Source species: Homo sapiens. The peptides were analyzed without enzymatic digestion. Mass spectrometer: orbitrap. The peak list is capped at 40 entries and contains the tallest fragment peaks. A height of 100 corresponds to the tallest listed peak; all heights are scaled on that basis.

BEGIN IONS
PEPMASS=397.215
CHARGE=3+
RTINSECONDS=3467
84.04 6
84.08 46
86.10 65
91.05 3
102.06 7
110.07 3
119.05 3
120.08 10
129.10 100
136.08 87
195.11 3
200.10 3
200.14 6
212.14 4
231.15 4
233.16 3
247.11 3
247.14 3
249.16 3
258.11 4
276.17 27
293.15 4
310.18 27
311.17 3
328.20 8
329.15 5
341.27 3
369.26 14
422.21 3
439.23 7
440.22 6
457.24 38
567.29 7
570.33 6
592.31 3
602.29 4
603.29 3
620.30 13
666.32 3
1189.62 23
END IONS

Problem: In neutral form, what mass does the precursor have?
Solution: With 1.00728 as the proton mass, (m/z − 1.00728) × 3 = 1188.623 Da.

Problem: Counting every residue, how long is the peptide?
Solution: A total of 9 residues.

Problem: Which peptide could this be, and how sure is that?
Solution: KAQEYIFKY
Estimated probability: 99%
Other contenders: none close

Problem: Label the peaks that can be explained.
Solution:
Y immonium	136.08
L/I immonium	86.10
K-NH3 immonium	84.08
b4	457.24
y2	310.18
internal FK	276.17
parent	1189.62
b5	620.30
F immonium	120.08
b3	328.20
E immonium	102.06
b4-H2O	439.23
b4-NH3	440.22
y4	570.33
b2	200.14
internal AQE	329.15
y2-NH3	293.15
b5-H2O	602.29
internal QE	258.11
a5	592.31
b3-NH3	311.17
internal AQ	200.10

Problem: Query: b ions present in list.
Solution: b2, b3, b4 and b5.